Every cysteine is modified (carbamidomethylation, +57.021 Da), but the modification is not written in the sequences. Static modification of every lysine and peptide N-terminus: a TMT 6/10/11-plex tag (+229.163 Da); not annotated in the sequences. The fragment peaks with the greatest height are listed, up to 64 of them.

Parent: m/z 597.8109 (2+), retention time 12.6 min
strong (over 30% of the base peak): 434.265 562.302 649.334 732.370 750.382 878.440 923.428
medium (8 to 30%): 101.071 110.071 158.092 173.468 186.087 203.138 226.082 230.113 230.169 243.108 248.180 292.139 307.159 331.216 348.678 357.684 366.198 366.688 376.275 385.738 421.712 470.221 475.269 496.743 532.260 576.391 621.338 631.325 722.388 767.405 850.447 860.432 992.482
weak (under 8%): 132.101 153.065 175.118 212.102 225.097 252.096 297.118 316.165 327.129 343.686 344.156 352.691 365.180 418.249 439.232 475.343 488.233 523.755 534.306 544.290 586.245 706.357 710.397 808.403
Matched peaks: y1 (132.101); y2 (203.138); b1 (331.216); b2 (418.249); b3 (475.269); b4 (562.302); b5 (649.334); b6 (750.382); b7 (878.440); b8 (992.482); b4-H2O (544.290); b5-H2O (631.325); b6-H2O (732.370); b7-H2O (860.432); a4 (534.306); a5 (621.338); a6 (722.388); a7 (850.447); internal TQN (344.156); imm(Q) (101.071); whole tag (230.169)
Best match: TSGSSTQNAL - near certain
PTMs: only the fixed ones
Molecular formula: C45[13C]4H84N13[15N]O20
Theoretical neutral mass: 1193.6091 Da
Intensity explained: 44%
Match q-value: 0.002
Organism: Chaetomium thermophilum

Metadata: The sample was prepared from Thermochaetoides thermophila. Recorded for this sample: strain: CGMCC 3.17990; material: mycelium; medium: CCM medium; time: 3 days growth; temperature: 30, 50 and 55 °C mixed in one TMT set; fraction: 10. Digestion of the proteins employed trypsin. Mass spectrometer: Q Exactive Plus. Fragmentation method: HCD.